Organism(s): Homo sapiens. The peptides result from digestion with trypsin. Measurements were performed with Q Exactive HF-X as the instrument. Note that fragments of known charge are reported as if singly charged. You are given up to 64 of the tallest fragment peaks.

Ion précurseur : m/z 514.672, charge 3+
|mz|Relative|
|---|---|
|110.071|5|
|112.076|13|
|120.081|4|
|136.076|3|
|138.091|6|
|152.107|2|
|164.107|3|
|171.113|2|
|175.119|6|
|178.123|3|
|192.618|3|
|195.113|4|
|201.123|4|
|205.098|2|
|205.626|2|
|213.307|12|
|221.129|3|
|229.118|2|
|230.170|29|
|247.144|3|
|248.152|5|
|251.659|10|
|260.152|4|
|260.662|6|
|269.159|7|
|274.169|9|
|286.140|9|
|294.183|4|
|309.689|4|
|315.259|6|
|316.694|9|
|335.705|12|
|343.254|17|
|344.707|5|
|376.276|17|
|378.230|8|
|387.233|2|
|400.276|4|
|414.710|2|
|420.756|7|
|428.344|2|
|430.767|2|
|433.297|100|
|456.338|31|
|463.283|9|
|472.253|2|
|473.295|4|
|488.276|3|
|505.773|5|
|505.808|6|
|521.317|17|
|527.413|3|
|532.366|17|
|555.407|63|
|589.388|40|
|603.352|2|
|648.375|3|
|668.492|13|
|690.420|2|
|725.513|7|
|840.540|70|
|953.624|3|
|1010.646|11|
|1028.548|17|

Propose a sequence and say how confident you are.
(+229.16)-LLVIGDLGVGK(+229.16)
Probability: 99%

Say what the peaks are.
376.28 y1
433.30 y2
532.37 y3
589.39 y4
343.25 b1
456.34 b2
555.41 b3
668.49 b4
725.51 b5
840.54 b6
953.62 b7
1010.65 b8
315.26 a1
428.34 a2
527.41 a3
171.11 internal IG
201.12 internal DL-CO
229.12 internal DL
286.14 internal IGD
230.17 whole tag

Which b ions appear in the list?
b1, b2, b3, b4, b5, b6, b7 and b8.

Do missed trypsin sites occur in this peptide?
No.

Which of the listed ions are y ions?
y1, y2, y3 and y4.

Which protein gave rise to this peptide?
Ras-related protein Rab-38 (RAB38, P57729), residues 12 to 22.